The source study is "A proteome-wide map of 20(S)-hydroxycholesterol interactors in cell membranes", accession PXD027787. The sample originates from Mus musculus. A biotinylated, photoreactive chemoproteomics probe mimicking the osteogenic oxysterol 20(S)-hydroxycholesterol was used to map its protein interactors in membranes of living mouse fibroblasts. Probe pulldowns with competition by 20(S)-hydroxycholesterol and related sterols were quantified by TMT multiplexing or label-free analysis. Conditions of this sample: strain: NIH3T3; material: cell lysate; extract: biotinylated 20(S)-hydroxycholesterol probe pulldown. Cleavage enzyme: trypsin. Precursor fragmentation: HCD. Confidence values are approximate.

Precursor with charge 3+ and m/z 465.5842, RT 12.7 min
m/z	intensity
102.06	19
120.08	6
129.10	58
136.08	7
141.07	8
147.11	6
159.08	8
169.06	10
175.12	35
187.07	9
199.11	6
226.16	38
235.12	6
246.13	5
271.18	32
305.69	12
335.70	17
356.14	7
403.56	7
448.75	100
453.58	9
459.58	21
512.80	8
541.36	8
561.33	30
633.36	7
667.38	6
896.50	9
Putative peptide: EGSPKPEEPLRR
Probability: 99%
Modifications: none; Theoretical neutral mass: 1393.7314 Da; Precursor error: -0.4 ppm; Explained intensity: 72%; Bonds covered: 8 of 11; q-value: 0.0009; Protein match: Neutral cholesterol ester hydrolase 1 (Nceh1, Q8BLF1); Species: Mus musculus; Measured neutral mass: 1393.731 Da; Peptide ends: one end was not made by the enzyme; Stretches of unproven order: P6-E7, P9-R11
Fragment annotation: 448.75 [y7++]; 226.16 [internal PK]; 175.12 [y1+]; 271.18 [y4++]; 561.33 [y9++]; 459.58 [prec-H2O+++]; 102.06 [a1+]; 335.70 [y5++]; 169.06 [b2-H2O+]; 896.50 [y7+]; 187.07 [b2+]; 159.08 [a2+]; 512.80 [y8++]; 541.36 [y4+]; 633.36 [y11++]; 403.56 [y10+++]